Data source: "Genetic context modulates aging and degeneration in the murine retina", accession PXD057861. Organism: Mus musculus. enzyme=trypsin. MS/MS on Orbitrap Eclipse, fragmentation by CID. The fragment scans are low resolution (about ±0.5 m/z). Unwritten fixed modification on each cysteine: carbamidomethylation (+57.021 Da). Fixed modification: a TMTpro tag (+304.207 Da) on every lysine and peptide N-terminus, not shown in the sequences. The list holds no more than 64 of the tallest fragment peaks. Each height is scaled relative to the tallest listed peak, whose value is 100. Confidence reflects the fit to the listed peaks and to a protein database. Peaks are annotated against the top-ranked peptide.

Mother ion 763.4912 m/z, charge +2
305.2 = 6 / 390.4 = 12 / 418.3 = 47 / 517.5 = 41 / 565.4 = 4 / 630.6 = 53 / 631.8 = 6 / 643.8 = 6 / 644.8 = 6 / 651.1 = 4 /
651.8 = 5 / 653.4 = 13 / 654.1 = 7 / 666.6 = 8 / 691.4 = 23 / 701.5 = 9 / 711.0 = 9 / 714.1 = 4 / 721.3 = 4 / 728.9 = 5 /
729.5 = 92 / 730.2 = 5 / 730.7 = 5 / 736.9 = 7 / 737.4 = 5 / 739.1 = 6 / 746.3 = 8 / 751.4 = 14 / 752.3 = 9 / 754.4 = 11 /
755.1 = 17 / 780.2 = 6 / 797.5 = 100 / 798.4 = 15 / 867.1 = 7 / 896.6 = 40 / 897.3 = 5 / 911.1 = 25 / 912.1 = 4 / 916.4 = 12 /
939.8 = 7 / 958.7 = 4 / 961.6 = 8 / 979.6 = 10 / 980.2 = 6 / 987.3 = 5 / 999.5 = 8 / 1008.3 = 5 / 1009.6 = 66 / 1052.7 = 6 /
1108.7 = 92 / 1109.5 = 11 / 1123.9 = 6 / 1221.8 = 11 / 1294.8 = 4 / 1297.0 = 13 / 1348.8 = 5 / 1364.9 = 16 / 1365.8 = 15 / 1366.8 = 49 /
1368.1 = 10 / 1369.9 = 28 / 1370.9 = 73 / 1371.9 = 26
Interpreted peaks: 797.5 -> y7 | 896.6 -> y8 +V | 1009.6 -> y9 +L | 1108.7 -> y10 +V | 418.3 -> b1 +L | 517.5 -> b2 +V | 630.6 -> b3 +L | 729.5 -> b4 +V | 939.8 -> b6 +PL | 1052.7 -> b7 +L | 1123.9 -> b8 +A | 390.4 -> a1 | 754.4 -> precursor-H2O²⁺ | 631.8 -> b3 iso1 | 798.4 -> y7 iso1
Putative peptide: LVLVPLLANNR
Certainty: 0.99
Intensity explained: 52% | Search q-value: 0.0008 | Protein match: S-arrestin (Sag, P20443) | Protein positions: 279-289 | Organism: Mus musculus | Observed mass: 1524.968 Da